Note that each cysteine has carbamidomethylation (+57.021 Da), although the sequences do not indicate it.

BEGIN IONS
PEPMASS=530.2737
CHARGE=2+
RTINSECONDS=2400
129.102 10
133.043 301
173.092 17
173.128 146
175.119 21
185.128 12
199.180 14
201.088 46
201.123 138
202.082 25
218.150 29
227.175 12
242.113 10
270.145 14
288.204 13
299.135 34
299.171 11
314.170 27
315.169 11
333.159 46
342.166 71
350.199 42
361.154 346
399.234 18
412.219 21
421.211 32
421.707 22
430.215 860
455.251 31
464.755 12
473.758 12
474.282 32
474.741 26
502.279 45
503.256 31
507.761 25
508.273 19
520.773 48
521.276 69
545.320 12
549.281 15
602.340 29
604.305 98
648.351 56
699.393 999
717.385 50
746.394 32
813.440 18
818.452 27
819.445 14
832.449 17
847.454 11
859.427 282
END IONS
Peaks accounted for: 133.043 -> C(cam) immonium, 173.128 -> a2, 175.119 -> y1, 201.123 -> b2, 288.204 -> y2, 333.159 -> a3, 350.199 -> y6^2+, 361.154 -> b3, 421.707 -> y7-NH3^2+, 430.215 -> y7^2+, 474.282 -> y3, 545.320 -> y4, 602.340 -> y5, 699.393 -> y6, 859.427 -> y7
Peptide call: SLCPGAWLR, probability 0.99
Mods: only the fixed ones
Formula: C47H74N14O12S
Monoisotopic mass: 1058.5331 Da
Mass error: -0.3 ppm
Precursor neutral mass: 1058.533 Da
Residues whose order the peaks leave open: S1-L2

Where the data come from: The sample: run type: standard. Fragmentation technique: HCD. Material: synthetic peptides.